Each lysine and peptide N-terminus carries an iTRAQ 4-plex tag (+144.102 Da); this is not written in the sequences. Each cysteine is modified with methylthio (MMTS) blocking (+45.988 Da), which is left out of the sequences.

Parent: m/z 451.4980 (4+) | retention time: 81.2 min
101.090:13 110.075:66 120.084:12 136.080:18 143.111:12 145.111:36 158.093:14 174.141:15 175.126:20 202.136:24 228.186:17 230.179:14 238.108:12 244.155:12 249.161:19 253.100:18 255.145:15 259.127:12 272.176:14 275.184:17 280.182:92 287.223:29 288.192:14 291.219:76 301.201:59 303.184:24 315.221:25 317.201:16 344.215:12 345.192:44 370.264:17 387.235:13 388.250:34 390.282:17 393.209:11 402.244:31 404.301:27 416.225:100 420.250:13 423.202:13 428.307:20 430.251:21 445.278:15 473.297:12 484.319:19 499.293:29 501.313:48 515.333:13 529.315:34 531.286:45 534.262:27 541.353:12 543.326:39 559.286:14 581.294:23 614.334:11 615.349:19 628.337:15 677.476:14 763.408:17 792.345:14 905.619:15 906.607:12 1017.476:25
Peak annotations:
416.225 b(3)
345.192 b(2)
145.111 cleaved tag
529.315 b(4)
534.262 y(4)
581.294 y(8)²⁺
317.201 a(2)
255.145 y(2)-NH3
792.345 y(6)
158.093 y(1)-NH3
272.176 y(2)
Sequences that fit:
1) AEAILPKEEMMPR	almost certain, 99%
Calculated monoisotopic mass: 1801.9674 Da; Error: -2.5 ppm; Explained intensity: 22%; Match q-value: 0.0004; Source protein: Transcription termination/antitermination protein NusA (nusA, A0A2W1K6K7); Position in protein: 160-172; Measured neutral mass: 1801.963 Da; Order taken from the database: A1-E2, P6-K7, P12-R13

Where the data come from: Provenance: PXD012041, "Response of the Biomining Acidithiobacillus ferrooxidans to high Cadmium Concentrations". The sample originates from Acidithiobacillus ferrooxidans ATCC 53993. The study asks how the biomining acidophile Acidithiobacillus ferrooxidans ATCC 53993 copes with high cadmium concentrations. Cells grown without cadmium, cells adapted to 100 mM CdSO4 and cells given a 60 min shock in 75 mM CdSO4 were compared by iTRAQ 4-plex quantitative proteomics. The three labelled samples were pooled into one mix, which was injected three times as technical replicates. Experimental condition: strain: ATCC 53993; material: cells; itraq mix: control (114), adapted to 100 mM CdSO4 (115), 60 min shock in 75 mM CdSO4 (116). The digesting enzyme was trypsin. These spectra were measured on TripleTOF 5600.